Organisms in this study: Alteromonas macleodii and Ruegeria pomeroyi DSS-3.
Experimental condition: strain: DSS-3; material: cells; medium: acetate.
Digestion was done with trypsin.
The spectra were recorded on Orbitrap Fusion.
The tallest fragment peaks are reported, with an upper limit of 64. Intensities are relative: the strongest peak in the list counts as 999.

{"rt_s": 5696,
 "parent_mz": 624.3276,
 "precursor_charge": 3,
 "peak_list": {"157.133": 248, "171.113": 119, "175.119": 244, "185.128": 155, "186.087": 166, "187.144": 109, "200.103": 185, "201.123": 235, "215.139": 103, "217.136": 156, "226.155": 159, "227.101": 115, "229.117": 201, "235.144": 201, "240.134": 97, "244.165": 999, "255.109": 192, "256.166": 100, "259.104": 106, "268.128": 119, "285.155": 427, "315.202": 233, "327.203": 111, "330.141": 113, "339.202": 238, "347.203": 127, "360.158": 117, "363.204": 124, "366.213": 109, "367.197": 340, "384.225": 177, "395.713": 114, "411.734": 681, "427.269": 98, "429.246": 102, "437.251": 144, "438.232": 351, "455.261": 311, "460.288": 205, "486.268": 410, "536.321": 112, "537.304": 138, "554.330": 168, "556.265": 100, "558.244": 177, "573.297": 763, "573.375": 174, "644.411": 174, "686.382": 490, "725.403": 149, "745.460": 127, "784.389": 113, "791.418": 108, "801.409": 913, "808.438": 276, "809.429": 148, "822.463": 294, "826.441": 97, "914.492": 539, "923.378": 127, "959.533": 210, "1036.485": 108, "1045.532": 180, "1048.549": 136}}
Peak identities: 244.165 y2 | 315.202 y3 | 429.246 y4 | 486.268 y5 | 573.297 y6 | 686.382 y7 | 801.409 y8 | 914.492 y9 | 1045.532 y10 | 186.087 b2 | 285.155 b3 | 384.225 b4 | 455.261 b5 | 554.330 b6 | 826.441 b9 | 226.155 y2-18 | 784.389 y8-17 | 268.128 b3-17 | 366.213 b4-18 | 367.197 b4-17 | 437.251 b5-18 | 438.232 b5-17 | 536.321 b6-18 | 537.304 b6-17 | 808.438 b9-18 | 427.269 a5 | 171.113 int(VA) | 201.123 int(LS) | 229.117 int(LD) | 256.166 int(GVV) | 259.104 int(SGN) | 327.203 int(GVVA) | 330.141 int(SGNA) | 360.158 int(MLD)
Suggested sequence: QGVVAVNGTMLDLSGNAPK
Reliability: very high
PTMs: none | Explained intensity: 63% | Bond coverage: 14 of 18 | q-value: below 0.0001 | Source protein: Metallo-beta-lactamase family protein (SPO2760, Q5LPT9) | Species: Ruegeria pomeroyi | Precursor neutral mass: 1869.961 Da